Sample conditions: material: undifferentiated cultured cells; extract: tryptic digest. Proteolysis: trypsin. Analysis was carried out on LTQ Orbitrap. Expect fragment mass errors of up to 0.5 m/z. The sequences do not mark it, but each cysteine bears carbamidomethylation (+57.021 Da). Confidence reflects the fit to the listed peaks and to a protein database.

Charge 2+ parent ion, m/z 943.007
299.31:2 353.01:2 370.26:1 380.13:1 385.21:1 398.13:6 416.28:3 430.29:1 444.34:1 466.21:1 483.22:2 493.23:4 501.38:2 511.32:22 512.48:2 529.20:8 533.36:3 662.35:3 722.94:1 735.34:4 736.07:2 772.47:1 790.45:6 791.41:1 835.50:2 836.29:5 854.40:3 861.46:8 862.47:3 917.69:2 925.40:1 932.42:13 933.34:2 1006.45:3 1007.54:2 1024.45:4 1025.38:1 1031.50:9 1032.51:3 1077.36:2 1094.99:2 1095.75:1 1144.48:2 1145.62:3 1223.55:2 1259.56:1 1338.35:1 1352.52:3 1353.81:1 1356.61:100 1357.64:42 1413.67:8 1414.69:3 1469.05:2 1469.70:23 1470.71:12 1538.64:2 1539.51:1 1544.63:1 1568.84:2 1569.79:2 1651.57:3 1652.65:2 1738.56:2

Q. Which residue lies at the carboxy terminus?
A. The residue is lysine (K).

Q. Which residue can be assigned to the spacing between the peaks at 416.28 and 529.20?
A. The observed gap, 112.92, agrees with the residue mass of leucine or isoleucine (L/I), 113.08.

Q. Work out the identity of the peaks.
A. [(533.36, "y4"), (662.35, "y5 +E"), (790.45, "y6 +Q"), (861.46, "y7 +A"), (932.42, "y8 +A"), (1031.50, "y9 +V"), (1144.48, "y10 +L"), (1356.61, "y12 +PD"), (1469.70, "y13 +L"), (735.34, "y13 2+"), (835.50, "y15 2+ +TV"), (416.28, "b5"), (529.20, "b6 +L"), (854.40, "b9 +PDL"), (1024.45, "b11 +VA"), (1223.55, "b13 +AQ"), (1352.52, "b14 +E"), (398.13, "b5-H2O"), (511.32, "b6-H2O"), (836.29, "b9-H2O"), (1006.45, "b11-H2O"), (1077.36, "b12-H2O"), (501.38, "a6"), (512.48, "b6-H2O M+1"), (791.41, "y6 M+1"), (862.47, "y7 M+1"), (933.34, "y8 M+1"), (1007.54, "b11-H2O M+1"), (1025.38, "b11 M+1"), (1032.51, "y9 M+1"), (1357.64, "y12 M+1"), (1470.71, "y13 M+1")]

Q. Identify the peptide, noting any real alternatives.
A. SGATVLPDLVAAQEWLSK (confidence 99%)

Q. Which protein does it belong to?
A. Os06g0665100 protein (Os06g0665100, Q655Y3), residues 231 to 248.

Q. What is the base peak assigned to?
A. m/z 1356.61: y12, the last 12 residues (PDLVAAQEWLSK), charge 1+.

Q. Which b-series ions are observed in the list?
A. b5, b6, b9, b11, b13 and b14.